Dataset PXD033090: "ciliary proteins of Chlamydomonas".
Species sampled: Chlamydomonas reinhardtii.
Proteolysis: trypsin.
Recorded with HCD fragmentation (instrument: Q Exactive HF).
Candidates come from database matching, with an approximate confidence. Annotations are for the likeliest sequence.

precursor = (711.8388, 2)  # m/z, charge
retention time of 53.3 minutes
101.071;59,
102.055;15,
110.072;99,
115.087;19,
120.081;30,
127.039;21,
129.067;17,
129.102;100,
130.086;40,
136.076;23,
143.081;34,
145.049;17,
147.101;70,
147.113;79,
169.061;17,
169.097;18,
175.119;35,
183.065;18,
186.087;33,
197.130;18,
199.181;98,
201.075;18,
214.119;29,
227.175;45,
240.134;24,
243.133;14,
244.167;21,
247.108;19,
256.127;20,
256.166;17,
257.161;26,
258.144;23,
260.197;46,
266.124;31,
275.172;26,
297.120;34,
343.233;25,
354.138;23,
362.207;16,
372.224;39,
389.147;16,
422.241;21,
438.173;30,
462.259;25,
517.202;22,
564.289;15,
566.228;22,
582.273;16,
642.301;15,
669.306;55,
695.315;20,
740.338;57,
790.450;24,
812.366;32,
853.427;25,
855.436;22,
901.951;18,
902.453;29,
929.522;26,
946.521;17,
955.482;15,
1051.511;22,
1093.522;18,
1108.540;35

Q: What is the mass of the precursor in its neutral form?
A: 1421.663 Da, from (m/z − 1.00728) × 2.

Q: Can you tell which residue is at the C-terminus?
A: Lysine, K.

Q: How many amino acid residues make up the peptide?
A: A total of 13 residues.

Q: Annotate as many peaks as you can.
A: y1-18 129.10; y1 147.11; imm(Q) 101.07; y6 740.34; y5 669.31; y1-17 130.09; y10 1108.54; b3-18 297.12; imm(F) 120.08; y2-18 257.16; y2 275.17; y7 853.43; b4-18 354.14; y2-17 258.14; y3 422.24; int. GPT 256.13; b2-18 169.06; y4 582.27; a1 102.06

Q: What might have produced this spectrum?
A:
- EGQGPTLASC[+57.0215]FQK (99%)

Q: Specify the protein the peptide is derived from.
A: ABM domain-containing protein (CHLRE_03g196550v5, A0A2K3DYN5), residues 19 to 31.

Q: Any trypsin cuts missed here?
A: No missed cleavages.

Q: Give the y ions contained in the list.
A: y1, y2, y3, y4, y5, y6, y7 and y10.

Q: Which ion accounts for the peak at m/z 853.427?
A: The peak at m/z 853.427 belongs to y7, i.e. the last 7 residues (LASCFQK), charge 1+.